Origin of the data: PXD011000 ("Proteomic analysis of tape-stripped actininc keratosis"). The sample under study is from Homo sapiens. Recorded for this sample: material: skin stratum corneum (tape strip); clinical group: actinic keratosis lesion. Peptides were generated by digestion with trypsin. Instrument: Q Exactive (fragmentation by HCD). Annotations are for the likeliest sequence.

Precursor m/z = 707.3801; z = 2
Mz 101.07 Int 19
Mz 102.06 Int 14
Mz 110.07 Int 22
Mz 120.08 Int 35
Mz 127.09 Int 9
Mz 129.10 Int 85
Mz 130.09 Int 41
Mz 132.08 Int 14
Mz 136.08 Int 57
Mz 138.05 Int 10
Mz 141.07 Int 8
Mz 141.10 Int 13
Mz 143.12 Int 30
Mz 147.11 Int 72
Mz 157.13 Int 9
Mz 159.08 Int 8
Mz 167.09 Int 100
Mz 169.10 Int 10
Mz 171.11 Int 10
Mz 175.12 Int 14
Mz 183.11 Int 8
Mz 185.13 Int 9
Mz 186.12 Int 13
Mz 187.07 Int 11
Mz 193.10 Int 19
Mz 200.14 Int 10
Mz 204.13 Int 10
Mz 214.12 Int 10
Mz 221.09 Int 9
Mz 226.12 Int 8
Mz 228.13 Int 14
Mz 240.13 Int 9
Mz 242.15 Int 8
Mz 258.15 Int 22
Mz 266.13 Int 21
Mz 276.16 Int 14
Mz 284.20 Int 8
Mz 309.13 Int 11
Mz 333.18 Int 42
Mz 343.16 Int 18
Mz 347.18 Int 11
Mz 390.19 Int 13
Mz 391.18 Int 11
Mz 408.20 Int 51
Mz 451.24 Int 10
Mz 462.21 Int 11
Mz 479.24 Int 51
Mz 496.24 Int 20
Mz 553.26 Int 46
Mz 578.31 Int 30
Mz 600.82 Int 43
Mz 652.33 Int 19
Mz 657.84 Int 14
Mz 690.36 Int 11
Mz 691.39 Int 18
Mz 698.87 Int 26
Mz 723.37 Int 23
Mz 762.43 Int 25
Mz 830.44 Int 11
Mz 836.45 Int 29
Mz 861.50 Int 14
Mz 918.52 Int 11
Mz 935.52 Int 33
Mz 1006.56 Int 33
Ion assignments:
m/z 102.06: immonium E
m/z 110.07: immonium H
m/z 129.10: y1-H2O
m/z 130.09: y1-NH3
m/z 136.08: immonium Y
m/z 143.12: int(AV-CO)
m/z 147.11: y1
m/z 157.13: int(LA-CO)
m/z 159.08: int(GE-CO)
m/z 171.11: int(AV)
m/z 185.13: int(LA)
m/z 186.12: a2
m/z 187.07: int(GE)
m/z 193.10: int(GY-CO)
m/z 214.12: b2
m/z 221.09: int(GY)
m/z 228.13: int(AVG)
m/z 258.15: y2-H2O
m/z 266.13: int(H(cam)A)
m/z 276.16: y2
m/z 284.20: int(AVL)
m/z 309.13: int(NH(cam))
m/z 333.18: y3
m/z 390.19: b3-H2O
m/z 408.20: b3
m/z 451.24: a4
m/z 462.21: b4-NH3
m/z 479.24: b4
m/z 496.24: y4
m/z 553.26: y5
m/z 578.31: b5
m/z 600.82: y11++
m/z 652.33: y6
m/z 657.84: y12++
m/z 691.39: b6
m/z 698.87: p-NH3++
m/z 723.37: y7
m/z 762.43: b7
m/z 836.45: y8
m/z 861.50: b8
m/z 918.52: b9
m/z 935.52: y9
m/z 1006.56: y10
Putative IDs:
1. VNH(cam)AVLAVGYGEK	90%
Modified residues: carbamidomethylation on H3
Chemical formula: C63H100N18O19
Mass error: +3.1 ppm
Bonds covered: 12 of 12
Protein: Pro-cathepsin H (CTSH, P09668)
Protein positions: 279-291
Organism: Homo sapiens
Neutral mass: 1412.746 Da